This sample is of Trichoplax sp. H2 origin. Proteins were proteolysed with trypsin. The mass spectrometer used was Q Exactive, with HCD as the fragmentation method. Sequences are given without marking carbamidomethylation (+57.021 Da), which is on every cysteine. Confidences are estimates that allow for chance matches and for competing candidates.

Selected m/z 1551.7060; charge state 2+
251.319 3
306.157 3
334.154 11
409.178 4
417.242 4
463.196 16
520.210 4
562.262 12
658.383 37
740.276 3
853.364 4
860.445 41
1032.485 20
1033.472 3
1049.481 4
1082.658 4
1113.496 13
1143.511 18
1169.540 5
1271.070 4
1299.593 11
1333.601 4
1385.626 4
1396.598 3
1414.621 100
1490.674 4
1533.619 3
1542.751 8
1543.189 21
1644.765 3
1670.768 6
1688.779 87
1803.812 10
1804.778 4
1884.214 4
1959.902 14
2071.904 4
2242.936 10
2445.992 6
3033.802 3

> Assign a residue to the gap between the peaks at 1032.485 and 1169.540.
Observed 137.055, residue mass 137.059, matched to histidine (H).

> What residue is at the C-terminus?
Arginine [R].

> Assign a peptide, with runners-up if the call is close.
FWEVISDEHGVDPTGTYHGDSDLQLER
Estimated confidence: 0.99

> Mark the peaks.
b12 = 1414.621 | y15 = 1688.779 | y7 = 860.445 | y5 = 658.383 | parent-NH3^2 = 1543.189 | y9 = 1032.485 | b9 = 1143.511 | b3 = 463.196 | y18 = 1959.902 | y20^2 = 1113.496 | b4 = 562.262 | b11 = 1299.593 | b2 = 334.154 | y16 = 1803.812 | b20 = 2242.936 | y15-H2O = 1670.768 | y10 = 1169.540 | internal HGVD = 409.178 | y13 = 1490.674 | y3 = 417.242 | y23^2 = 1271.070 | a2 = 306.157 | b12-H2O = 1396.598

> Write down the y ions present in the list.
y3, y5, y7, y9, y10, y13, y15, y16, y18, y20 and y23.

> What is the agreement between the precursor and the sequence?
Theory gives m/z 1551.7074; the error is then -0.9 ppm.

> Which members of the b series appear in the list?
b2, b3, b4, b9, b11, b12 and b20.

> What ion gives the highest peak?
The ion b12 accounts for m/z 1414.621: the first 12 residues (FWEVISDEHGVD), charge 1+.